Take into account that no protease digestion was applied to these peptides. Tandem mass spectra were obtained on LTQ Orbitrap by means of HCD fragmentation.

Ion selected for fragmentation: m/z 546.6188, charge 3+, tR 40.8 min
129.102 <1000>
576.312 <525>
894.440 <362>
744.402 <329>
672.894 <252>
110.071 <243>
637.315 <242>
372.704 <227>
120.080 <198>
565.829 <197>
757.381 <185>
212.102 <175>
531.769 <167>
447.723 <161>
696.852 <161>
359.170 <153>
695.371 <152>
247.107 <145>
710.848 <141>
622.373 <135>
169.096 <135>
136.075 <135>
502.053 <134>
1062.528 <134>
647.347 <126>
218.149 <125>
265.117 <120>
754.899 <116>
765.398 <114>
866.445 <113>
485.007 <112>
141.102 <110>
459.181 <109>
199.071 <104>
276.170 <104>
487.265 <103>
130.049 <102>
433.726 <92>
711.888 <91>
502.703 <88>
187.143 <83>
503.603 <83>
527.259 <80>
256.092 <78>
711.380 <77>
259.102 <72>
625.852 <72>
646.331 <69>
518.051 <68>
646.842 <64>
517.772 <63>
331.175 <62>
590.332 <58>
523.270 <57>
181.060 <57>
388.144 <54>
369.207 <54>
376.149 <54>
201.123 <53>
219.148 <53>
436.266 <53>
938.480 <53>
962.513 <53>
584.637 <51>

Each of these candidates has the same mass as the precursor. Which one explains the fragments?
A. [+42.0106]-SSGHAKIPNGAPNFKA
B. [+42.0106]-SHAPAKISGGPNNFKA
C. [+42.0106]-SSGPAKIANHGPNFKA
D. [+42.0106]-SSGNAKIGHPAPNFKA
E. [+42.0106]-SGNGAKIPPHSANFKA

D fits best. Totals of matched b and y ions: 10 for A, 6 for B, 9 for C, 20 for D and 5 for E.

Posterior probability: 99%
Annotated peaks:
  110.071 imm H
  120.080 imm F
  130.049 b1
  141.102 internal PA-28
  169.096 internal PA
  199.071 b2-18
  201.123 y2-17
  212.102 internal PN
  218.149 y2
  256.092 b3-18
  259.102 internal SGN
  276.170 internal FK
  359.170 internal PNF
  372.704 y7^2+
  388.144 b4
  436.266 internal KIGH
  447.723 b9^2+
  459.181 b5
  487.265 internal PNFK
  503.603 y15^3+
  517.772 y10-17^2+
  527.259 internal PAPNF
  531.769 b11^2+
  576.312 y5
  590.332 y11^2+
  625.852 y12^2+
  637.315 b13^2+
  647.347 y6
  710.848 b14^2+
  711.380 y14^2+
  711.888 y14^2+ isotope
  744.402 y7
  754.899 y15^2+
  757.381 b8
  866.445 a9
  894.440 b9
  938.480 y9
  1062.528 b11